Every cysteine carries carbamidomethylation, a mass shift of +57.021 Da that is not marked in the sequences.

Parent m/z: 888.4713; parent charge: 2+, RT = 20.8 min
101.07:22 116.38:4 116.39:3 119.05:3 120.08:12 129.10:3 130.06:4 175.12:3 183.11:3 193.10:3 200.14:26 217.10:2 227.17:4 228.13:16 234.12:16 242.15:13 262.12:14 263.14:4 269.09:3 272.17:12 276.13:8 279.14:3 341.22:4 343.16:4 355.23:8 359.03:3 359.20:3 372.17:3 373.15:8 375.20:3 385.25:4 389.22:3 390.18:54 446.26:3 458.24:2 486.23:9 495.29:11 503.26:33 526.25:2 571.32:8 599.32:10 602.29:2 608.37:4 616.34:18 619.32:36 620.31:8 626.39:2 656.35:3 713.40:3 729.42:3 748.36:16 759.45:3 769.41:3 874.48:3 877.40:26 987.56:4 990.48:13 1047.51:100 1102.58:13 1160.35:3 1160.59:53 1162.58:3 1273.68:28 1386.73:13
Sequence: NFQLLIGLEEPYSPR - near certain
Calculated mass: 1774.9254 Da; Precursor mass error: +1.5 ppm; Backbone bonds with an ion: 12 of 14; Protein match: Poly [ADP-ribose] polymerase (DDB_G0286613, Q54LJ4); Position in protein: 983-997; Residues the ladder does not order: N1-F2, P11-Y12
Peak annotations: [(175.12, "y1"), (272.17, "y2"), (359.20, "y3"), (619.32, "y5"), (748.36, "y6"), (877.40, "y7"), (990.48, "y8"), (1047.51, "y9"), (1160.59, "y10"), (1273.68, "y11"), (262.12, "b2"), (390.18, "b3"), (503.26, "b4"), (616.34, "b5"), (729.42, "b6"), (602.29, "y5-NH3"), (372.17, "b3-H2O"), (373.15, "b3-NH3"), (486.23, "b4-NH3"), (599.32, "b5-NH3"), (234.12, "a2"), (227.17, "internal LL"), (242.15, "internal QL"), (276.13, "internal FQ"), (355.23, "internal QLL"), (389.22, "internal FQL"), (101.07, "Imm-Q"), (120.08, "Imm-F")]

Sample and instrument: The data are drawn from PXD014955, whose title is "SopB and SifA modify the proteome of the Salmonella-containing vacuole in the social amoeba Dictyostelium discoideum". Species in the dataset: Dictyostelium discoideum and Salmonella enterica subsp. enterica serovar Typhimurium str. 14028S. Recorded for this sample: fraction: gel slice 2. Digestion protease: trypsin. MS2 spectra: HCD, acquired on Q Exactive.